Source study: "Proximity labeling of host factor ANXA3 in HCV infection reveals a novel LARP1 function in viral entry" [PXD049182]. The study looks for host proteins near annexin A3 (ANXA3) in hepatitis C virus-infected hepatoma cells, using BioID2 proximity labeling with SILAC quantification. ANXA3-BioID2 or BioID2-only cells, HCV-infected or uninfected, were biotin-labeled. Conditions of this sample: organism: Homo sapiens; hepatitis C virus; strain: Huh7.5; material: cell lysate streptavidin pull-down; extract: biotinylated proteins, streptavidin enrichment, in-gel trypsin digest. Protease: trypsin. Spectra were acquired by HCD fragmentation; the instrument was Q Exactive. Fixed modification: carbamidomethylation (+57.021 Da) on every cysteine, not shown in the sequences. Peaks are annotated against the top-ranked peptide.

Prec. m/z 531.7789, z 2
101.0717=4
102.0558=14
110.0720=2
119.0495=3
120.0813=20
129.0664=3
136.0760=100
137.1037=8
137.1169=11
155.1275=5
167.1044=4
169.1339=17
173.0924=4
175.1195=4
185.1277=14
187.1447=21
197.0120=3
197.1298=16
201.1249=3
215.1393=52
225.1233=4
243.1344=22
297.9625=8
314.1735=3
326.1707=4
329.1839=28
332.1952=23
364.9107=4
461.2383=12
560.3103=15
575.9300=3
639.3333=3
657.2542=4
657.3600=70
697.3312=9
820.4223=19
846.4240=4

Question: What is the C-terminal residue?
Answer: R (arginine).

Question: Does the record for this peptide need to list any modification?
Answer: Yes, a heavy SILAC label on R8.

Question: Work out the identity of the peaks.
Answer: 185.1277 is y1 +R[Label:13C(6)15N(4)], 332.1952 is y2 +F, 461.2383 is y3 +E, 560.3103 is y4 +V, 657.3600 is y5 +P, 329.1839 is y5^2, 820.4223 is y6 +Y, 243.1344 is b2 +EL, 225.1233 is b2-18, 102.0558 is a1, 215.1393 is a2, 169.1339 is internal-PV-28, 197.1298 is internal-PV, 326.1707 is internal-PVE, 120.0813 is Imm-F, 136.0760 is Imm-Y

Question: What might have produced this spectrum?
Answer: ELYPVEFR[Label:13C(6)15N(4)] - near certain

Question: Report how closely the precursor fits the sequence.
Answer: From the calculated m/z, 531.7783, an error of +1.1 ppm follows.

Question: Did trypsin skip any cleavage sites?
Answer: It has none.

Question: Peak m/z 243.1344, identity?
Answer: It is b2 at m/z 243.1344: the first 2 residues (EL), charge 1+.